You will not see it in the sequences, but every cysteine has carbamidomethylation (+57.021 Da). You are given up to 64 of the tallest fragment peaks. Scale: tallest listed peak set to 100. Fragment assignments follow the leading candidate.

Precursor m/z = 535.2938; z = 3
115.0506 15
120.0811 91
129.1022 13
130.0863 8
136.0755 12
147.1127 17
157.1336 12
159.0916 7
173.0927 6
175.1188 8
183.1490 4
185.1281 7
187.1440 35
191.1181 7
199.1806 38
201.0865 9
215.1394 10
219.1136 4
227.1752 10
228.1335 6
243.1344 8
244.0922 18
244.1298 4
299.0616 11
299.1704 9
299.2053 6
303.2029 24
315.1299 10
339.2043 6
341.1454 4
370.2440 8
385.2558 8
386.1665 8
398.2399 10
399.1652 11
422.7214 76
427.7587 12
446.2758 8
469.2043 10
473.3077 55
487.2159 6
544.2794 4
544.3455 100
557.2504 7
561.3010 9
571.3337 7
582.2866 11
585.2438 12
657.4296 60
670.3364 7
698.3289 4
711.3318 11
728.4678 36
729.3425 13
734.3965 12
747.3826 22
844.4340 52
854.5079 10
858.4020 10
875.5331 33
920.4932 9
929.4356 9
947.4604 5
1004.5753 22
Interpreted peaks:
| m/z | ion |
|---|---|
| 147.1127 | y1 +K |
| 303.2029 | y3 +GV |
| 473.3077 | y5 +GL |
| 544.3455 | y6 +A |
| 657.4296 | y7 +I |
| 728.4678 | y8 +A |
| 875.5331 | y9 +F |
| 1004.5753 | y10 +E |
| 115.0506 | b2 +GG |
| 244.0922 | b3 +E |
| 315.1299 | b4 +A |
| 386.1665 | b5 +A |
| 487.2159 | b6 +T |
| 729.3425 | b8 +IE |
| 129.1022 | y1-H2O |
| 130.0863 | y1-NH3 |
| 469.2043 | b6-H2O |
| 582.2866 | b7-H2O |
| 711.3318 | b8-H2O |
| 858.4020 | b9-H2O |
| 929.4356 | b10-H2O |
| 157.1336 | AI-CO internal |
| 173.0927 | AT internal |
| 185.1281 | AI internal |
| 187.1440 | TI-CO internal |
| 191.1181 | FA-CO internal |
| 201.0865 | EA internal |
| 215.1394 | TI internal |
| 219.1136 | FA internal |
| 228.1335 | GLG internal |
| 243.1344 | IE internal |
| 244.1298 | AAT internal |
| 299.1704 | AGLG internal |
| 120.0811 | immonium F |
Assignment: GGEAATIEFAIAGLGVK [99%]
Precursor mass error: -1.3 ppm; Share of listed intensity explained: 64%; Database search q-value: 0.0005; Residues the ladder does not order: G13-L14, G15-V16

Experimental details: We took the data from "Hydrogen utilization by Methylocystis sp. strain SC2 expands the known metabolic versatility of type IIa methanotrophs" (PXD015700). The sample originates from Methylocystis hydrogenophila. The sample: strain: SC2; material: cells. Digestion of the proteins employed trypsin. For these measurements the instrument was Q Exactive.